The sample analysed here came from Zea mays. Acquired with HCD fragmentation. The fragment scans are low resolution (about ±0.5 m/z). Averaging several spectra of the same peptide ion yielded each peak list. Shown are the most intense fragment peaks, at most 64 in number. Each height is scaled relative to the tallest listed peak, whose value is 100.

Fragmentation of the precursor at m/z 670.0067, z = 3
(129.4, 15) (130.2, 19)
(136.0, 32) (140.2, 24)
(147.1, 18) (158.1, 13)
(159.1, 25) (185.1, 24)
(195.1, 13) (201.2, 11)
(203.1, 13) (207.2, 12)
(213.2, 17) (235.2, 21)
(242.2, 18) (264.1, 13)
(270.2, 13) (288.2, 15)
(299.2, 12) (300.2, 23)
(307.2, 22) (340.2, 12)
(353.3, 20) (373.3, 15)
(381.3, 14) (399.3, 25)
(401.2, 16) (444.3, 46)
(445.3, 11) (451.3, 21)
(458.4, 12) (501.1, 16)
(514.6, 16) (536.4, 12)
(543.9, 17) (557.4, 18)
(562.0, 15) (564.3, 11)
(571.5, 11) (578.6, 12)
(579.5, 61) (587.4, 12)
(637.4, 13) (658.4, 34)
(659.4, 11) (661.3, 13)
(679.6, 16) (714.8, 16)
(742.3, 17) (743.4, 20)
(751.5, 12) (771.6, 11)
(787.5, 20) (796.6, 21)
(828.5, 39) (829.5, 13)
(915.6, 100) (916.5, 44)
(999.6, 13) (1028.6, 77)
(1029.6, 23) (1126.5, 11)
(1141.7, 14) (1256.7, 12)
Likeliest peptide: ETSVYATDIISGITIHC[+57.0215]K (confident)
PTMs: carbamidomethylation on C17
Backbone bonds with an ion: 13 of 17
Order not shown by the fragments: E1-V4, Y5-A6
What each peak is:
(129.4, 15)(none) (130.2, 19)(y(1)-NH3)
(136.0, 32)(immonium Y) (140.2, 24)(none)
(147.1, 18)(y(1)) (158.1, 13)(none)
(159.1, 25)(none) (185.1, 24)(none)
(195.1, 13)(none) (201.2, 11)(none)
(203.1, 13)(a(2)) (207.2, 12)(none)
(213.2, 17)(b(2)-H2O) (235.2, 21)(none)
(242.2, 18)(none) (264.1, 13)(none)
(270.2, 13)(none) (288.2, 15)(none)
(299.2, 12)(none) (300.2, 23)(b(3)-H2O)
(307.2, 22)(y(2)) (340.2, 12)(none)
(353.3, 20)(none) (373.3, 15)(none)
(381.3, 14)(none) (399.3, 25)(b(4)-H2O)
(401.2, 16)(none) (444.3, 46)(y(3))
(445.3, 11)(y(3) 13C) (451.3, 21)(none)
(458.4, 12)(y(8)^2) (501.1, 16)(none)
(514.6, 16)(none) (536.4, 12)(none)
(543.9, 17)(none) (557.4, 18)(y(4))
(562.0, 15)(none) (564.3, 11)(none)
(571.5, 11)(y(10)^2) (578.6, 12)(none)
(579.5, 61)(none) (587.4, 12)(none)
(637.4, 13)(none) (658.4, 34)(y(5))
(659.4, 11)(y(5) 13C) (661.3, 13)(none)
(679.6, 16)(y(12)^2) (714.8, 16)(none)
(742.3, 17)(none) (743.4, 20)(none)
(751.5, 12)(none) (771.6, 11)(y(6))
(787.5, 20)(y(14)-H2O^2) (796.6, 21)(y(14)^2)
(828.5, 39)(y(7)) (829.5, 13)(y(7) 13C)
(915.6, 100)(y(8)) (916.5, 44)(y(8) 13C)
(999.6, 13)(none) (1028.6, 77)(y(9))
(1029.6, 23)(y(9) 13C) (1126.5, 11)(none)
(1141.7, 14)(y(10)) (1256.7, 12)(y(11))